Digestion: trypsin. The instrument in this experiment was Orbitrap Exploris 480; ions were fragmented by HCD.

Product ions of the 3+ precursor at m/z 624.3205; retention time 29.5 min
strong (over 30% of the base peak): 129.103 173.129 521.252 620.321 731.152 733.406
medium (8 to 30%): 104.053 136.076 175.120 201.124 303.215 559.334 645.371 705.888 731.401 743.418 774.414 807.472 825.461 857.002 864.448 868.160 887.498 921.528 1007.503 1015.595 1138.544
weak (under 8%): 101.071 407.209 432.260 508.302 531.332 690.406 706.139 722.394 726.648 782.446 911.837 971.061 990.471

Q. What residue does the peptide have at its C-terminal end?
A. R, arginine.

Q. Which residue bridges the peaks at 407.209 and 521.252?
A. They sit 114.043 apart, and that matches asparagine (N) (residue mass 114.043).

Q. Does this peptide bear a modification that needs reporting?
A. Negative.

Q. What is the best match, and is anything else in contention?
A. KVMSIYNGNMIVNMTR - 99%

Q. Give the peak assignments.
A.
- imm M, 104.05
- imm Y, 136.08
- internal-SI-CO, 173.13
- y1, 175.12
- internal-SI, 201.12
- y3, 407.21
- y4, 521.25
- a5, 531.33
- b5, 559.33
- y5, 620.32
- b6, 722.39
- y6, 733.41
- y7, 864.45
- b9-NH3, 990.47
- b9, 1007.50
- b10, 1138.54

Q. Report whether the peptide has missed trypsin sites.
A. 1, on the C-terminal side of K1.

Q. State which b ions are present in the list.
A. b5, b6, b9 and b10.